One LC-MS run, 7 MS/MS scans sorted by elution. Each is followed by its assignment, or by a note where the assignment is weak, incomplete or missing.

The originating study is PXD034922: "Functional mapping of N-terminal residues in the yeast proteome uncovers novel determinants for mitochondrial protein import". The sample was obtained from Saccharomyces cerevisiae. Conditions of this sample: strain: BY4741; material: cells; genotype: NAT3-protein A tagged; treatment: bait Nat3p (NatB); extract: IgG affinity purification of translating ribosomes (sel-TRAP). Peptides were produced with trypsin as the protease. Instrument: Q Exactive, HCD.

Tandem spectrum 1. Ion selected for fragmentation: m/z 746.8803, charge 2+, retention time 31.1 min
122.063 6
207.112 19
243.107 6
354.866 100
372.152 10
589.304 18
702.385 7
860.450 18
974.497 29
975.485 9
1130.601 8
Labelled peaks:
- a2+, 207.112
- y6+, 589.304
- y7+, 702.385
- y9+, 860.450
- y10+, 974.497
- y12+, 1130.601
Suggested sequence: SFQGVNGTLGGNSVR (confidence 0.90)
Mods: none
Theoretical neutral mass: 1491.7430 Da
Error: +2.0 ppm
Protein match: Eukaryotic translation initiation factor 2A (YGR054W, P53235)
Position in protein: 272-286
Order not fixed by the main ion series: S1-Q3, G4-V5, G7-T8, G10-R15

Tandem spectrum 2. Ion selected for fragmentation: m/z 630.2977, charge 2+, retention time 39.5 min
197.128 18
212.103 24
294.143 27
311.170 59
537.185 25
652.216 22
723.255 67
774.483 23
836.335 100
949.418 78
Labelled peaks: nothing assigned
Suggested sequence: unknown

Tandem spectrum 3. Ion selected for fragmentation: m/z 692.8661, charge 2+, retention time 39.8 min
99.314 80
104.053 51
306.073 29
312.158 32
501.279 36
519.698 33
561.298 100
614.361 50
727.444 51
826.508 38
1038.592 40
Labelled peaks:
- immonium M, 104.053
- y5+, 501.279
- y6+, 614.361
- y7+, 727.444
- y8+, 826.508
- y10+, 1038.592
Suggested sequence: MTNPDVIIATPGR (confidence 0.90)
Mods: none
Theoretical neutral mass: 1383.7180 Da
Error: -0.3 ppm
Protein match: ATP-dependent RNA helicase DBP10 (DBP10, Q12389)
Position in protein: 255-267
Order not fixed by the main ion series: M1-N3, P4-D5, A9-R13

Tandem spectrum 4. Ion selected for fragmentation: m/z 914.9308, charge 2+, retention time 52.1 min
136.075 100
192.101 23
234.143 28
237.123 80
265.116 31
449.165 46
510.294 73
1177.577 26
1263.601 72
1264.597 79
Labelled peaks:
- immonium Y, 136.075
- y2+, 234.143
- a2+, 237.123
- b2+, 265.116
- b4-H2O+, 449.165
- y4+, 510.294
- y11+, 1263.601
- y11+ isotope, 1264.597
Suggested sequence: YTDSVSESSLSYYLSK (confidence 0.85)
Mods: none
Theoretical neutral mass: 1827.8414 Da
Error: +3.1 ppm
Protein match: N-terminal acetyltransferase B complex subunit MDM20 (MDM20, Q12387)
Position in protein: 309-324
Order not fixed by the main ion series: Y1-T2, D3-V5, S6-Y12, Y13-L14, S15-K16

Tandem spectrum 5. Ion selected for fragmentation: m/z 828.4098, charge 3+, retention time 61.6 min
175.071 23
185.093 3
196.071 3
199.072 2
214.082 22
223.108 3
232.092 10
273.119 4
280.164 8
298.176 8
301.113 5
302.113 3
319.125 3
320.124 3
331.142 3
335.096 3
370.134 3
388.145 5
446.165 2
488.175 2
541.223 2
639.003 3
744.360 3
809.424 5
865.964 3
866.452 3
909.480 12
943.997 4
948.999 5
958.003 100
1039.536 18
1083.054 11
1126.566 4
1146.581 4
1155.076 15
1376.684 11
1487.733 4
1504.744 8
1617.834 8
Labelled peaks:
- b2+, 175.071
- b3-H2O+, 214.082
- b3+, 232.092
- b4-H2O+, 301.113
- b4+, 319.125
- b5-H2O+, 388.145
- y19++, 1039.536
- y20++, 1083.054
- y21++, 1126.566
- y22-NH3++, 1146.581
Suggested sequence: SSGSSNIPQSPSVRSTSSFSNLTR (confidence 0.60)

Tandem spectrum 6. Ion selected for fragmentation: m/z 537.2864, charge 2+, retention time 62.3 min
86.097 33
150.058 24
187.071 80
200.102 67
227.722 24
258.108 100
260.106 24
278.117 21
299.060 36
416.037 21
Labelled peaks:
- immonium L/I, 86.097
- y1+, 150.058
- b2+, 187.071
- internal AQ, 200.102
- b3+, 258.108
- y2-H2O+, 260.106
- y2+, 278.117
Suggested sequence: GEAIAVAIAQM (confidence 0.80)

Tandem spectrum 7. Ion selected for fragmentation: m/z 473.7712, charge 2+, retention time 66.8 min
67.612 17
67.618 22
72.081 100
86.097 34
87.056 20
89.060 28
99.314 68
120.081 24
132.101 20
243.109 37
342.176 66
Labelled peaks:
- immonium V, 72.081
- immonium L/I, 86.097
- a1+, 87.056
- immonium F, 120.081
- y1+, 132.101
- b2+, 243.109
- b3+, 342.176
Suggested sequence: NQVIFNVL (confidence 0.45)